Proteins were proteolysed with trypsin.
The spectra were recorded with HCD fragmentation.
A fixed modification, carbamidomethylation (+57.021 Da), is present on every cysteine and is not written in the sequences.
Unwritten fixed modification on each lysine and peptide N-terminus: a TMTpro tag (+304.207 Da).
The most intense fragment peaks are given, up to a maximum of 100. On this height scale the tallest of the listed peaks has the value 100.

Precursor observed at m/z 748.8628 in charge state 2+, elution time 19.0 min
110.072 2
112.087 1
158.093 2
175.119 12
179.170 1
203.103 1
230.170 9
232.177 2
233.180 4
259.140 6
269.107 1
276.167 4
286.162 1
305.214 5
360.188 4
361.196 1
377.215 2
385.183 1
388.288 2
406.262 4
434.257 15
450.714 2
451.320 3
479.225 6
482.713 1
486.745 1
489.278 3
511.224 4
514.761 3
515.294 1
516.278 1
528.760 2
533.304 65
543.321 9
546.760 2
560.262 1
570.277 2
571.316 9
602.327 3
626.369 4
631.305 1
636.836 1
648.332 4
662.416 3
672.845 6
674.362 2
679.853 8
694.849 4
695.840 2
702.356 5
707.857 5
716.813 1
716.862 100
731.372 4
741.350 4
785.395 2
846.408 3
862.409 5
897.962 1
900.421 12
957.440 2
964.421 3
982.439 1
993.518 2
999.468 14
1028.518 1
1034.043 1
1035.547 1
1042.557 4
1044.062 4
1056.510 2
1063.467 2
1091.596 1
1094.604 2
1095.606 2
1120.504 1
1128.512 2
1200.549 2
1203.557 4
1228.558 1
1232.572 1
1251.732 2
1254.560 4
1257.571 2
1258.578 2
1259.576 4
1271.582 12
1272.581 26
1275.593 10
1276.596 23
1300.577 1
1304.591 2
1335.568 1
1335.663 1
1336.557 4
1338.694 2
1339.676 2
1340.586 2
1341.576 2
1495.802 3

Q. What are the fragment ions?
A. y1+ (175.119); y2+ (276.167); y3+ (377.215); y5+ (533.304); y6+ (648.332); y9+ (1063.467); b1+ (434.257); b2+ (571.316); b3+ (702.356); b5+ (964.421); b5++ (482.713); b6++ (511.224); b7+ (1120.504); y1-NH3+ (158.093); y2-NH3+ (259.140); y3-NH3+ (360.188); y5-H2O+ (515.294); y5-NH3+ (516.278); y6-NH3+ (631.305); y7-CH4SO+ (731.372); y8-CH4SO+ (862.409); y9-CH4SO+ (999.468); b4-CH4SO+ (785.395); b5-CH4SO+ (900.421); b6-CH4SO+ (957.440); b7-CH4SO+ (1056.510); b8-H2O+ (1203.557); b9-H2O+ (1304.591); a1+ (406.262); a2+ (543.321); a3+ (674.362); p-CH4SO++ (716.862); immonium H (110.072); immonium R-NH3 (112.087); intact tag (305.214)

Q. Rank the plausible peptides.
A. EHMM(+15.99)DGVTTR
Estimated confidence: 95%
Likely also present: KRNEDEDSPNK, 3+, precursor 748.75. Ions: y1+ (451.320); y3+ (662.416); y6+ (993.518); b5+ (1251.732); b7+ (1495.802)